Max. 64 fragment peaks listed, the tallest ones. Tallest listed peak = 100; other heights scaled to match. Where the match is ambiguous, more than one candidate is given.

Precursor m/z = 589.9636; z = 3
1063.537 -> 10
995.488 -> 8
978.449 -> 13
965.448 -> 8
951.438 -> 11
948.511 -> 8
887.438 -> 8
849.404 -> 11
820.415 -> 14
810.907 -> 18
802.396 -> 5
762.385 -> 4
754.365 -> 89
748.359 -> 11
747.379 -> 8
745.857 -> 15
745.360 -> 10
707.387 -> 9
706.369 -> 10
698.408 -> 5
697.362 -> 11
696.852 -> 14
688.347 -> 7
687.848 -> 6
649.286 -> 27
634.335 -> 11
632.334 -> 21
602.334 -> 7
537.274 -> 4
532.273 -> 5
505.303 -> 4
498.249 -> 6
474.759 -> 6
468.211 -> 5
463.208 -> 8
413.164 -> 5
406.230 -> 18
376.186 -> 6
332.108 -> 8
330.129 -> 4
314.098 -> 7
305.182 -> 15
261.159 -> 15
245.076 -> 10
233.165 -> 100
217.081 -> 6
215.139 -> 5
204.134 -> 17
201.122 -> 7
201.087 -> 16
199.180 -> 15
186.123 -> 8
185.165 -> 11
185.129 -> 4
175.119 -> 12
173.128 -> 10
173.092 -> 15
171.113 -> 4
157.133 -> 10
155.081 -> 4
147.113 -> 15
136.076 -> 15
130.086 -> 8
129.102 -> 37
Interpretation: FIDESLDKNSNVTTGK (99%)
Modified residues: none | Molecular formula: C75H122N20O29 | Calculated mass: 1766.8687 Da | Mass error: +0.2 ppm | Share of listed intensity explained: 63% | Bond coverage: 13 of 15 | Stretches of unproven order: S5-L6, S10-N11
Labelled peaks:
- y1-H2O, 129.102
- y1-NH3, 130.086
- y1, 147.113
- internal SL-CO, 173.128
- y2-H2O, 186.123
- internal SL, 201.122
- y2, 204.134
- internal ES, 217.081
- a2, 233.165
- internal DE, 245.076
- b2, 261.159
- y3, 305.182
- internal DES-H2O, 314.098
- internal DES, 332.108
- b3, 376.186
- y4, 406.230
- y9++, 474.759
- y5, 505.303
- y10++, 532.273
- y12++, 632.334
- y13-H2O++, 687.848
- y13-H2O++ isotope, 688.347
- y13++, 696.852
- y7, 706.369
- y14-H2O++, 745.360
- y14-NH3++, 745.857
- y14++, 754.365
- y15++, 810.907
- y8, 820.415
- y9, 948.511
- y10, 1063.537

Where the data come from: Enzyme used for proteolysis: trypsin.